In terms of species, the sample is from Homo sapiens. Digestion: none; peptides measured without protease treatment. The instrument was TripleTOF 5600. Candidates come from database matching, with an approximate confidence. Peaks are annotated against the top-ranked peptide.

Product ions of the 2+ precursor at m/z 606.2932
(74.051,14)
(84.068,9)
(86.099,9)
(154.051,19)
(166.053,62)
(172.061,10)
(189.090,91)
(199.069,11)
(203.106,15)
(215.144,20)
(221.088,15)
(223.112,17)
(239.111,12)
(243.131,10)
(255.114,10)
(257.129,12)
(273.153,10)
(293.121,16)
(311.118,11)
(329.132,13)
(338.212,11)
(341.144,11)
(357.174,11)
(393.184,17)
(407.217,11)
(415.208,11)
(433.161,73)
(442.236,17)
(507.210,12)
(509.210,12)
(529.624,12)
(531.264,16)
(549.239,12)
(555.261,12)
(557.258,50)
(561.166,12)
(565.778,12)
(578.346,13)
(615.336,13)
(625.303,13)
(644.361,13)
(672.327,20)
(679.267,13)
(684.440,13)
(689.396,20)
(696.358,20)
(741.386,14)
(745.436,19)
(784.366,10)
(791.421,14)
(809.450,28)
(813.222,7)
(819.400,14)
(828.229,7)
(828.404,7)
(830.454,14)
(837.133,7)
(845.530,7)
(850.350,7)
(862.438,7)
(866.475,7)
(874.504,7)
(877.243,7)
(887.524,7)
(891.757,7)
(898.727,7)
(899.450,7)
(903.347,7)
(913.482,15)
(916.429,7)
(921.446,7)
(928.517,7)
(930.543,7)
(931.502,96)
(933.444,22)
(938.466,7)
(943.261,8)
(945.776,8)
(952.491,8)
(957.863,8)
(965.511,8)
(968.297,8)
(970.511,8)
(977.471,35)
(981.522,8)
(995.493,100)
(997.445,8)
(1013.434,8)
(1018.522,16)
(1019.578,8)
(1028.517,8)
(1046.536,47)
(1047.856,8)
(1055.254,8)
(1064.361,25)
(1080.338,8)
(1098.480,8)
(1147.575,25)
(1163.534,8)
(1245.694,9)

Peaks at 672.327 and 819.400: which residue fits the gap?
Observed 147.073, residue mass 147.068, matched to phenylalanine (F).

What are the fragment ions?
mz,ion
166.053,y1 +M(ox)
393.184,y3 +NL
696.358,y5 +RF
938.466,y7 +EI
995.493,y8 +G
672.327,b6
819.400,b7 +F
933.444,b8 +N
1046.536,b9 +L
745.436,y6-CH4SO
921.446,y7-NH3
931.502,y8-CH4SO
977.471,y8-H2O
199.069,b2-H2O
916.429,b8-NH3
1028.517,b9-H2O
189.090,a2
86.099,imm L/I

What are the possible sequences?
1. SEGEIRFNLM(ox)	99%